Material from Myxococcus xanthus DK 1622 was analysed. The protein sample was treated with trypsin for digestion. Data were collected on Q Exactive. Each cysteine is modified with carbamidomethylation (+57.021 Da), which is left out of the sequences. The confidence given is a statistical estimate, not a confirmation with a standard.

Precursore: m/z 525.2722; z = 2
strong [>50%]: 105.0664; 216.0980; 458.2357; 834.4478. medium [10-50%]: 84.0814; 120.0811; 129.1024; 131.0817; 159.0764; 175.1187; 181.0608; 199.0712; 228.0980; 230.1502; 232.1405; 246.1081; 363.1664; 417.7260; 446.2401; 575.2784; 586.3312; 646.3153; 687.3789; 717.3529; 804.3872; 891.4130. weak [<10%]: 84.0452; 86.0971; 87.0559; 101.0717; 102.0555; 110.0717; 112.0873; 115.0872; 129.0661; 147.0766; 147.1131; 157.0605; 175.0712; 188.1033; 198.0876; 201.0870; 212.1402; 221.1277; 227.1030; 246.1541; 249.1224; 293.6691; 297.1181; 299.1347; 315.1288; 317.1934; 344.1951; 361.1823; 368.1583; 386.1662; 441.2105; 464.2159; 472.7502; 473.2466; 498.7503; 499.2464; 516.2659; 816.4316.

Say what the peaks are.
175.12	y1
232.14	y2
361.18	y3
458.24	y4
586.33	y5
293.67	y5++
687.38	y6
344.20	y6++
834.45	y7
417.73	y7++
216.10	b2
363.17	b3
464.22	b4
441.21	y4-NH3
816.43	y7-H2O
472.75	y8-H2O++
473.25	y8-NH3++
198.09	b2-H2O
199.07	b2-NH3
575.28	b5-NH3
188.10	a2
516.27	prec-H2O++
212.14	internal-TK-H2O
221.13	internal-FT-CO
227.10	internal-PE
230.15	internal-TK
249.12	internal-FT
84.05	Imm-E-H2O
84.08	Imm-K-NH3
101.07	Imm-Q
102.06	Imm-E
112.09	Imm-R-NH3
120.08	Imm-F

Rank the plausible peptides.
- SQFTKPEGR (0.99)
Another precursor seems to contribute: SASSAAEEAAR (2+), giving b2 159.08, b3 246.11, y2 246.15, y3 317.19, y6 646.32, y7 717.35, y8 804.39, y9 891.41